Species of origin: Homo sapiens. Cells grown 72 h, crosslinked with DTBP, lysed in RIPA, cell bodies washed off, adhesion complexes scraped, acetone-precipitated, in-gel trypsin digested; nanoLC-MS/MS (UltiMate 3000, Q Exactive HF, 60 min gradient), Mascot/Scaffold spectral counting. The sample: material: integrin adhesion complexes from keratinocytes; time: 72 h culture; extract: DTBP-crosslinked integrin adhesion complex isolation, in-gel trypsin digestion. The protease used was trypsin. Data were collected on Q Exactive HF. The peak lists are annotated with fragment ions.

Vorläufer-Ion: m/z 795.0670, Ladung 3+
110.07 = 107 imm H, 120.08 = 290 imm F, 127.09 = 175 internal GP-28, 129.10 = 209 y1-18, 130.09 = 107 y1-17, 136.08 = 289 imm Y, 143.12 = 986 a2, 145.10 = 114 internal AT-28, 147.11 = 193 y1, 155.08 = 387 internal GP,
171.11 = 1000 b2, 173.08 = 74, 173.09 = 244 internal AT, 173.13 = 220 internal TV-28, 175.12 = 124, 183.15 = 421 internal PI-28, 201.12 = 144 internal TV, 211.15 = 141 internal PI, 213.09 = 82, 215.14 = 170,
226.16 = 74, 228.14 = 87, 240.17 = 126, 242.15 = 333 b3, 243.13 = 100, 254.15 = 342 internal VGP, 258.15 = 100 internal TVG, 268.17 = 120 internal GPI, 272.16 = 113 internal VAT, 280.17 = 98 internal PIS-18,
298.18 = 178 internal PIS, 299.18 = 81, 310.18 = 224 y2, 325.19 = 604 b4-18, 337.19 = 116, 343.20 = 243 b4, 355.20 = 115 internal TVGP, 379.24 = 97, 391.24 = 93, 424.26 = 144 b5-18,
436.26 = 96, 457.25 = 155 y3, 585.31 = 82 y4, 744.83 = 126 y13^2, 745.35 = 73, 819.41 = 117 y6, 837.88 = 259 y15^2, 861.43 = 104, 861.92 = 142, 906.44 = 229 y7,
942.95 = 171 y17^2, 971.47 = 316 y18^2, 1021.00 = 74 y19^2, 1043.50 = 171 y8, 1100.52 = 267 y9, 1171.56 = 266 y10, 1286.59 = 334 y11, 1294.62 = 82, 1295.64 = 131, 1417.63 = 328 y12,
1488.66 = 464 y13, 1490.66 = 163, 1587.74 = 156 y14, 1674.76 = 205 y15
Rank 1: AVATVGPISVAMDAGHSSFQFYK
Certainty: very strong
Molecular formula: C108H163N27O32S; Calculated mass: 2382.1678 Da; Matched intensity: 85%; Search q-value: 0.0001; Taxon: Homo sapiens; Measured neutral mass: 2382.179 Da